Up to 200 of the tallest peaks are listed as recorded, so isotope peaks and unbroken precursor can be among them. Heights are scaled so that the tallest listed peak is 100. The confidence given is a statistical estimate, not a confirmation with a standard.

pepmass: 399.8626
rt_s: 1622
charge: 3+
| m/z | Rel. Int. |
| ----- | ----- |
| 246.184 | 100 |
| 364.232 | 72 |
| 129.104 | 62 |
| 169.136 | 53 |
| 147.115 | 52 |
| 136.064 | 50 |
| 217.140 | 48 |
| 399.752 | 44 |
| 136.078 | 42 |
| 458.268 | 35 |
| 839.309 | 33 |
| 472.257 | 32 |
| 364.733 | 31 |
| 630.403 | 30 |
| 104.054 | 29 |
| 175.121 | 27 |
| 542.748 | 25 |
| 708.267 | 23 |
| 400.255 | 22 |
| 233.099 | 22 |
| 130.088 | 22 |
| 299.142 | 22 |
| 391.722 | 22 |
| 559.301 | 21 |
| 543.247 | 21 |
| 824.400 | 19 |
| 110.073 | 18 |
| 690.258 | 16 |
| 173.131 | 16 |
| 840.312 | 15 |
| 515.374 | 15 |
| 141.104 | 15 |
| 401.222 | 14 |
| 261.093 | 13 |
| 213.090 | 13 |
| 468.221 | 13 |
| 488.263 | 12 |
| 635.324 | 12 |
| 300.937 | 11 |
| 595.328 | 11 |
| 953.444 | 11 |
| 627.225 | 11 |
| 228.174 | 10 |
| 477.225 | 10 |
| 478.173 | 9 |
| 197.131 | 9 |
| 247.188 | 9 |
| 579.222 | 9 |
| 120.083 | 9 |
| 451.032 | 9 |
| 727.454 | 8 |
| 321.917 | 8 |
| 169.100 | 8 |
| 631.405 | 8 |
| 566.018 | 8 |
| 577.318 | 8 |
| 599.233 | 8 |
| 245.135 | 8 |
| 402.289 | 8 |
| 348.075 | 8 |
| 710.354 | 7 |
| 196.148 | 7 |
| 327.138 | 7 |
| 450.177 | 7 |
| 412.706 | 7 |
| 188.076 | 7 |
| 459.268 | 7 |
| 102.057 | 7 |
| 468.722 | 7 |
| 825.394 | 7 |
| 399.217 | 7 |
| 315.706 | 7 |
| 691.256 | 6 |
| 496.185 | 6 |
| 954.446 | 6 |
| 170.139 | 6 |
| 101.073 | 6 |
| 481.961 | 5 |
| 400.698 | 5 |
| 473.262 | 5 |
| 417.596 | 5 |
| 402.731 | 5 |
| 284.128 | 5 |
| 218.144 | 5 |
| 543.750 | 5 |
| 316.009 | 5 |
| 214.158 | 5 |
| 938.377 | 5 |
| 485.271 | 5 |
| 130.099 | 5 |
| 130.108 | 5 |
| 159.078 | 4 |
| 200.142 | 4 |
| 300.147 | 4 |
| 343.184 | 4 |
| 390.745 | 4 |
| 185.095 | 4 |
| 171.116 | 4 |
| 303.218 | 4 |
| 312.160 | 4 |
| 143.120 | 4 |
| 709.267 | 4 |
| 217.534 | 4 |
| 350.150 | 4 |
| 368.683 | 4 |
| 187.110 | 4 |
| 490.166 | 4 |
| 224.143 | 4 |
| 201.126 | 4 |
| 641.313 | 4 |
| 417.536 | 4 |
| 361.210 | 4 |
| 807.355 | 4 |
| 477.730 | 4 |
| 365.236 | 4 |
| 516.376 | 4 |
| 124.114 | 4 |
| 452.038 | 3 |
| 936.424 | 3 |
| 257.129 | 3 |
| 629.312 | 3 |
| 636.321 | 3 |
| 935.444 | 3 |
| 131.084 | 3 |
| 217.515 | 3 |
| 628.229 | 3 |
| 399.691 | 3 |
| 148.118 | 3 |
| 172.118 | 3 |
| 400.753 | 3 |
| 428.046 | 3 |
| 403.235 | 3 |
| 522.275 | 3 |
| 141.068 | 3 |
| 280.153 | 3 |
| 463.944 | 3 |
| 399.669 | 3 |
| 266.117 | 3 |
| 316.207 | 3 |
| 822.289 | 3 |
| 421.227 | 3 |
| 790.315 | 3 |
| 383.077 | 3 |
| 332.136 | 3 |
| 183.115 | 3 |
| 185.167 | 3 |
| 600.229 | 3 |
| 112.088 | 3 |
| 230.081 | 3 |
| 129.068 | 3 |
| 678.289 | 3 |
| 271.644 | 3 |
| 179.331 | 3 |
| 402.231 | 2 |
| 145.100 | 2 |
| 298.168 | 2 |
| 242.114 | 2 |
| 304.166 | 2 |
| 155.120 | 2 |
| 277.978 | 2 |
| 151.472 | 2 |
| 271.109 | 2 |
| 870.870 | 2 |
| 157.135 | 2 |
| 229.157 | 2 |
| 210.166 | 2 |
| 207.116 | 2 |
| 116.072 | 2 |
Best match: IMENDHPDVK
Reliability: 99%
Other possibilities: none
Molecular formula: C50H80N14O18S; Theoretical neutral mass: 1196.5496 Da; Mass error: +13.7 ppm; Cleavages seen: 9 of 9; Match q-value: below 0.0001; Taxon: Leuconostoc gelidum; Order not shown by the fragments: none
Identified fragments:
102.057 → imm E
104.054 → imm M
110.073 → imm H
129.104 → y(1)-H2O
130.088 → y(1)-NH3
130.108 → y(1)-H2O 13C
147.115 → y(1)
148.118 → y(1) 13C
217.140 → a(2)
218.144 → a(2) 13C
228.174 → y(2)-H2O
229.157 → y(2)-NH3
245.135 → b(2)
246.184 → y(2)
247.188 → y(2) 13C
298.168 → y(5)^2
312.160 → int(PDV)
350.150 → int(DHP)
361.210 → y(3)
412.706 → y(7)^2
458.268 → y(4)
459.268 → y(4) 13C
468.221 → y(8)-H2O^2
468.722 → y(8)-H2O^2 13C
477.225 → y(8)^2
477.730 → y(8)^2 13C
490.166 → int(MEND)
496.185 → int(ENDH)
542.748 → y(9)^2
543.247 → y(9)^2 13C
543.750 → y(9)^2 13C2
577.318 → y(5)-H2O
595.328 → y(5)
710.354 → y(6)
824.400 → y(7)
936.424 → y(8)-NH3
953.444 → y(8)
954.446 → y(8) 13C

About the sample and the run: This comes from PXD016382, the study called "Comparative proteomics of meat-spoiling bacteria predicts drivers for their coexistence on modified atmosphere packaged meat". The sample: material: bacterial cells; medium: meat simulation medium; time: exponential growth phase. Proteins were subjected to digestion with trypsin. Spectra were acquired by HCD fragmentation; the instrument was Q Exactive HF-X.